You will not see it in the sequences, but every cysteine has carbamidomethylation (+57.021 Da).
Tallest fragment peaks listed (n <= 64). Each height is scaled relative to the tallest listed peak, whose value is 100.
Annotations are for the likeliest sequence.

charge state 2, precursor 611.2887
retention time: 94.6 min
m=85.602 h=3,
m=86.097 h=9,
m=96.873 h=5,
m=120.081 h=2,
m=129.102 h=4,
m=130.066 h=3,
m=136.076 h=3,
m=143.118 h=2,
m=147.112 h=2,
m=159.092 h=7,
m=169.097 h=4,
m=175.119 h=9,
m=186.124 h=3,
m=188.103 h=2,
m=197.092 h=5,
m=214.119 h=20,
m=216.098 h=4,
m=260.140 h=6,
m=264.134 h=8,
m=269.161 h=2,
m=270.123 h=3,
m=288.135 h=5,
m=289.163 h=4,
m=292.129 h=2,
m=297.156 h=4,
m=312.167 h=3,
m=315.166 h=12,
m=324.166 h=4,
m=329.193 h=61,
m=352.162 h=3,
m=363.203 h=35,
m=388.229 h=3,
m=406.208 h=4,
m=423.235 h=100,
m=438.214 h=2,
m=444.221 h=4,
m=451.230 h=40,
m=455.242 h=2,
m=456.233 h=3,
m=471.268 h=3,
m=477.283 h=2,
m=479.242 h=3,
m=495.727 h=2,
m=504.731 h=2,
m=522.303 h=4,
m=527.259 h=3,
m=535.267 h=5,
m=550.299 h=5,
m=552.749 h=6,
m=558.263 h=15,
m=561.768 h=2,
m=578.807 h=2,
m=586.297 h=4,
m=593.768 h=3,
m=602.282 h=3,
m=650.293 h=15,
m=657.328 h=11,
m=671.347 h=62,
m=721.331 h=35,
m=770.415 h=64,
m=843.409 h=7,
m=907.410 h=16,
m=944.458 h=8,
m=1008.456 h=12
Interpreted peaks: 175.119 is y1, 289.163 is y2, 388.229 is y3, 535.267 is y4, 650.293 is y5, 721.331 is y6, 907.410 is y7, 1008.456 is y8, 504.731 is y8++, 214.119 is b2, 315.166 is b3, 471.268 is y4-CH4SO, 586.297 is y5-CH4SO, 657.328 is y6-CH4SO, 352.162 is y6-H2O++, 843.409 is y7-CH4SO, 944.458 is y8-CH4SO, 495.727 is y8-H2O++, 552.749 is y9-H2O++, 197.092 is b2-NH3, 297.156 is b3-H2O, 186.124 is a2, 602.282 is precursor-H2O++, 159.092 is imm W
Possible peptides: {"VNTWADM[+15.9949]VNR": "99%"}
Mods: oxidation on M7; Chemical formula: C51H80N16O17S; Precursor mass error: +1.7 ppm; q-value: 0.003; Precursor neutral mass: 1220.563 Da; Cleavage: one end was not made by the enzyme; Residues the ladder does not order: V1-N2

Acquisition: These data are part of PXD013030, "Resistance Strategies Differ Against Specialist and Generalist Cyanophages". Recorded for this sample: organism: Synechococcus; treatment: cyanophage infection. The proteins were cleaved with trypsin. Precursors were fragmented using HCD; instrument: Q Exactive.